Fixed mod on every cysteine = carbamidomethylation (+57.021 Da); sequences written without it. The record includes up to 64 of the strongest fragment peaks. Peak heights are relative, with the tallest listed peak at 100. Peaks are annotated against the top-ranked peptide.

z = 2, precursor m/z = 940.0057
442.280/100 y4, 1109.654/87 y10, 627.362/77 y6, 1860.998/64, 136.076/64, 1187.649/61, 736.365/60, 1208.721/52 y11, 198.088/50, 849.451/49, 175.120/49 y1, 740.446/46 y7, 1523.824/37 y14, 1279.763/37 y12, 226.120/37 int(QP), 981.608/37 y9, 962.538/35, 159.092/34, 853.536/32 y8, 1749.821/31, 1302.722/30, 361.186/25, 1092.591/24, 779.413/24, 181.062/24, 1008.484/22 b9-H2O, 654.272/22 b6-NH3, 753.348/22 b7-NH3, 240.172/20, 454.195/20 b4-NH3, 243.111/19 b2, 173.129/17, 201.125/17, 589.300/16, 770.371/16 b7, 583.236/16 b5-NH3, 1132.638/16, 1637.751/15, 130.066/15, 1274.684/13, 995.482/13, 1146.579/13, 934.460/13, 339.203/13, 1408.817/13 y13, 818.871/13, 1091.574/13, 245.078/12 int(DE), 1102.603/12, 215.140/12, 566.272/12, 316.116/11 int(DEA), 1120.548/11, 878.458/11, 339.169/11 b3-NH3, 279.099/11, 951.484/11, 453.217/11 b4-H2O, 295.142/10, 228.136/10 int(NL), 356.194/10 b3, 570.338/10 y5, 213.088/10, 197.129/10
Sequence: QNLDEAVQQLLGQPGLR
Match probability: 0.99
Alternatives: none close
Chemical formula: C80H135N25O27
Calculated mass: 1877.9959 Da
Precursor mass error: +0.5 ppm
Bond coverage: 13 of 16
Order not fixed by the main ion series: Q1-N2, P14-L16

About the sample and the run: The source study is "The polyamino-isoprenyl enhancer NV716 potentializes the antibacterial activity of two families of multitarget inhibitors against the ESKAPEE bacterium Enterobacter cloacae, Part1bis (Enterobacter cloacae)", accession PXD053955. Species of origin: Enterobacter cloacae. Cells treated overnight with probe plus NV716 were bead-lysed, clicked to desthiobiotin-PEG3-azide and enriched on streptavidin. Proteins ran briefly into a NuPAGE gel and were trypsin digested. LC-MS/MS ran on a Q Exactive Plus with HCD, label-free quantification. Sample conditions: strain: ATCC 23355; material: cell lysate; extract: streptavidin enrichment of click-labelled proteins. Protease used: trypsin. Mass spectrometer: Q Exactive Plus. Processing: isotope clusters collapsed and converted to charge 1; other peaks left as measured.